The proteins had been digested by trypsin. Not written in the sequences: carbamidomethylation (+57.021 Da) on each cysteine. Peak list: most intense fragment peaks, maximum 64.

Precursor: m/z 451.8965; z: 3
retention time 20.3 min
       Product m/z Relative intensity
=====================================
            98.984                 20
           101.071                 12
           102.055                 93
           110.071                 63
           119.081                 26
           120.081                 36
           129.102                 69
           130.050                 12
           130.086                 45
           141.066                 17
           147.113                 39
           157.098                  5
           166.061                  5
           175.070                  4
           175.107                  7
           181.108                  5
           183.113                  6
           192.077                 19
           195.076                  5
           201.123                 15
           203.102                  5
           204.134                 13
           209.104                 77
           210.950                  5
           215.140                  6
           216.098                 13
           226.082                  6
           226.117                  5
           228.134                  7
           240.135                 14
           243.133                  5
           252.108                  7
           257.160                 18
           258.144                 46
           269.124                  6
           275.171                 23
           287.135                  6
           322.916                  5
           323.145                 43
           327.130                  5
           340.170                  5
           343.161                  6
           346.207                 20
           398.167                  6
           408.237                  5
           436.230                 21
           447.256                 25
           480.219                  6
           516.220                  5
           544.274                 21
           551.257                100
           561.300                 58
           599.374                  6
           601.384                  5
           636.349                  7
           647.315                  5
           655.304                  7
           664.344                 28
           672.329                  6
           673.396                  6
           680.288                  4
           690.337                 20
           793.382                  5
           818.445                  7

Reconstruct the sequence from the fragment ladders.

With m/z 451.8965 and charge 3+, the precursor has a neutral mass of 1352.668 Da.

The y series goes from the C-terminus, and its starting value is water plus a proton (19.018):
y1 147.113: +128.095 = K
y2 275.171: +128.058 = Q
y3 346.207: +71.036 = A
y4 447.256: +101.049 = T
y5 561.300: +114.044 = N
y6 690.337: +129.037 = E
Step from the last y ion to MH+: 663.34 = a stretch that the mass alone does not identify

Take a proton (1.007) as the start and read the b series from the N-terminus:
b2 209.104: +208.097 = a gap that fits A + H (order open)
b3 323.145: +114.041 = N
b4 436.230: +113.085 = L/I
b5 551.257: +115.027 = D
b6 664.344: +113.087 = L/I
b7 793.382: +129.038 = E

Reading, N- to C-terminus: [208.097]NLDLENTAQK (unresolved stretches are given as masses). I and L are not distinguished.

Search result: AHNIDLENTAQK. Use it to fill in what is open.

The gap of 208.097 is AH, calculated 208.096.
The whole peptide comes to 1352.668 Da, against 1352.668 measured.

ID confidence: 0.99
Peaks accounted for:
mz,ion
551.257,b5
102.055,Imm-E
209.104,b2
129.102,y1-H2O
110.071,Imm-H
561.300,y5
258.144,y2-NH3
130.086,y1-NH3
323.145,b3
147.113,y1
664.344,b6
447.256,y4
275.171,y2
436.230,b4
544.274,y5-NH3
346.207,y3
690.337,y6
257.160,y2-H2O
216.098,internal NT
101.071,Imm-Q
252.108,internal HN
228.134,internal NI
636.349,a6
215.140,internal LE-CO
287.135,internal NTA
269.124,internal NTA-H2O
672.329,y6-H2O
480.219,internal HNID
343.161,internal NID
647.315,b6-NH3
243.133,internal LE
408.237,a4
181.108,a2
793.382,b7